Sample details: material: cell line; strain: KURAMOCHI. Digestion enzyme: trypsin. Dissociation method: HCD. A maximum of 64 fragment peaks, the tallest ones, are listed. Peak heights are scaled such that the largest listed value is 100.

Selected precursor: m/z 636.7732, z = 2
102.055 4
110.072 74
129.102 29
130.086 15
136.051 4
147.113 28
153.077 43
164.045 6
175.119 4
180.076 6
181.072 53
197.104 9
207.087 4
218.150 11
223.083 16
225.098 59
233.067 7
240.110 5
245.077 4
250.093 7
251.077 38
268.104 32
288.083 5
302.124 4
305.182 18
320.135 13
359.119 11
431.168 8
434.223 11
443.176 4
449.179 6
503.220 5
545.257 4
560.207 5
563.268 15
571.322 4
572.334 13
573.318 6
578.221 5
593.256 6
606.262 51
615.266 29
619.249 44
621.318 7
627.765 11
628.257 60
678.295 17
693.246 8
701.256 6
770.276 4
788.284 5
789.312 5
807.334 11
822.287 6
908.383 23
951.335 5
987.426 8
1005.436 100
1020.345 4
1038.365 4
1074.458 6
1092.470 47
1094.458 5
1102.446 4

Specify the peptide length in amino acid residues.
Residues: 11.

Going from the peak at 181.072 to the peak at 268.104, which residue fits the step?
That is a gap of 87.032, so it matches serine (S) (residue mass 87.032).

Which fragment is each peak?
102.06 → imm. E
110.07 → imm. H
129.10 → y1-H2O
130.09 → y1-NH3
147.11 → y1
153.08 → a1
181.07 → b1
218.15 → y2
240.11 → a2
245.08 → int ED
250.09 → b2-H2O
268.10 → b2
305.18 → y3
434.22 → y4
443.18 → int PTED
503.22 → y9 2+
545.26 → y5-H2O
563.27 → y5
627.77 → precursor-H2O 2+
628.26 → precursor-NH3 2+
678.30 → y6
807.33 → y7
908.38 → y8
987.43 → y9-H2O
1005.44 → y9
1074.46 → y10-H2O
1092.47 → y10

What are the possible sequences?
[Carbamyl]-HSPTEDEESAK
Confidence in the match: almost certain
Lower-ranked matches: none